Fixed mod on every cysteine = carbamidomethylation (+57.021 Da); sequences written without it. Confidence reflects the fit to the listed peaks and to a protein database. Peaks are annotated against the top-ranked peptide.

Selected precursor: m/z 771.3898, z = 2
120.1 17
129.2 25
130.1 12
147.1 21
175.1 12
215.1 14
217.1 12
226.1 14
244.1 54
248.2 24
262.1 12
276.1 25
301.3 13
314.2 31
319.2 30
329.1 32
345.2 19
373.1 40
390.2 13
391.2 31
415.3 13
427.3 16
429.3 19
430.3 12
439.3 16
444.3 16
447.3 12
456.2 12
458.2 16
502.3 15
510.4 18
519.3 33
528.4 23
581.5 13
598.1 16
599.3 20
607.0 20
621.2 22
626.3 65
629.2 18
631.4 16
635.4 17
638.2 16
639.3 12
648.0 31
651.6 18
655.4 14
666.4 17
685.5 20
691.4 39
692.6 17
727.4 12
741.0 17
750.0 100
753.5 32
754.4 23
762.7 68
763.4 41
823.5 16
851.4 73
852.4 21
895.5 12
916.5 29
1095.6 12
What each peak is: {"immonium F": 120.1, "y1-H2O": 129.2, "y1": 147.1, "y2": 248.2, "a2 or y3-H2O": 301.3, "y3": 319.2, "b2": 329.1, "y4": 447.3, "b5": 626.3, "b11^2+": 648.0, "y12^2+": 685.5, "y6": 691.4, "y6 13C": 692.6, "p-H2O^2+": 762.7, "b7": 851.4, "b7 13C": 852.4, "y8": 916.5, "b9": 1095.6}
First choice: [+43.0058]-ERPAEPQPFQATK
Confidence: likely

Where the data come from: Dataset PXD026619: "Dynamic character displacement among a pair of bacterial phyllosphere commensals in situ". The study's record names Rhizobium sp. Leaf68 and Sphingomonas sp. Leaf257. The protease used was trypsin. Acquired on Orbitrap Fusion with HCD. Low-resolution MS/MS; allow 0.5 m/z on fragment masses.